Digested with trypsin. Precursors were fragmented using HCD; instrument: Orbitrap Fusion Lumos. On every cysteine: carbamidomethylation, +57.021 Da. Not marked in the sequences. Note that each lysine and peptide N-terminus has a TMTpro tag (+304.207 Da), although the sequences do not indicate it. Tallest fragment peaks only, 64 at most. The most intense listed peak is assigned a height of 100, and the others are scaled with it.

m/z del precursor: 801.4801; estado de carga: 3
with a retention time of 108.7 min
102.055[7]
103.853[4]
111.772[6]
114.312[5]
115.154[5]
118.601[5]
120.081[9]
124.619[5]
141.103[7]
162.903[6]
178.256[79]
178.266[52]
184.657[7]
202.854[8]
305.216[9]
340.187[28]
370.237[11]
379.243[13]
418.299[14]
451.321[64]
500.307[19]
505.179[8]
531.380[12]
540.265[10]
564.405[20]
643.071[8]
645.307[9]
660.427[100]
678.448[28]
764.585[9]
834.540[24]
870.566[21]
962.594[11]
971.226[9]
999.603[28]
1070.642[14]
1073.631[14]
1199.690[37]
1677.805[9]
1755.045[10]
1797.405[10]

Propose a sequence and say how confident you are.
LLEPLEAEIQQGVNLK (secure)

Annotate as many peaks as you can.
102.055	immonium E
305.216	cleaved tag
340.187	int(LEP)
418.299	b1
451.321	y1
531.380	b2
540.265	int(PLEAE)
564.405	y2
660.427	b3
678.448	y3
834.540	y5
870.566	b5
962.594	y6
999.603	b6
1070.642	b7
1073.631	y7-NH3
1199.690	b8

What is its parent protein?
Dystrophin (Dmd, P11531), residues 1795 to 1810.

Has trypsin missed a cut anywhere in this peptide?
Zero.

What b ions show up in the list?
b1, b2, b3, b5, b6, b7 and b8.